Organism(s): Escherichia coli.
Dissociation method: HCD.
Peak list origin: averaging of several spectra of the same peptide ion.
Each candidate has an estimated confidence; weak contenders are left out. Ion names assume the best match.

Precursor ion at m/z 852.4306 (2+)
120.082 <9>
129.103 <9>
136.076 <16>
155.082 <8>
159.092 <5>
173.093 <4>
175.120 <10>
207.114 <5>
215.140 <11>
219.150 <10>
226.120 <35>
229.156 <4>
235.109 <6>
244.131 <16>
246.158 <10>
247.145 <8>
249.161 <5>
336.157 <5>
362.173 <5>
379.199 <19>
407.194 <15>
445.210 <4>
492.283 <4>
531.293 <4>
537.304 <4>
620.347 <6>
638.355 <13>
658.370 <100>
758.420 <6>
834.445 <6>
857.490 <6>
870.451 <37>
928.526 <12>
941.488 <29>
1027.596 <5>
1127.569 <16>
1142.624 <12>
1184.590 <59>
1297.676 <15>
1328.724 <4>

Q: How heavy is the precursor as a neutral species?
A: Neutral mass: 1702.847 Da; formula: (m/z − 1.00728) × 2.

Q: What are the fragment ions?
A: 658.370 (y5), 1184.590 (y10), 870.451 (y7), 226.120 (b3-H2O), 941.488 (y8), 379.199 (a4), 136.076 (imm(Y)), 244.131 (b3), 1127.569 (y9), 1297.676 (y11), 407.194 (b4), 175.120 (y1), 155.082 (b2-H2O), 235.109 (internal AY), 207.114 (internal AY-CO), 159.092 (imm(W)), 336.157 (internal TAY), 173.093 (b2)

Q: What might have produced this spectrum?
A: ATAYIGWAPDPWSLR, probability 99%

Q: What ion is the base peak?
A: Assignment for m/z 658.370: y5, i.e. the last 5 residues (PWSLR), charge 1+.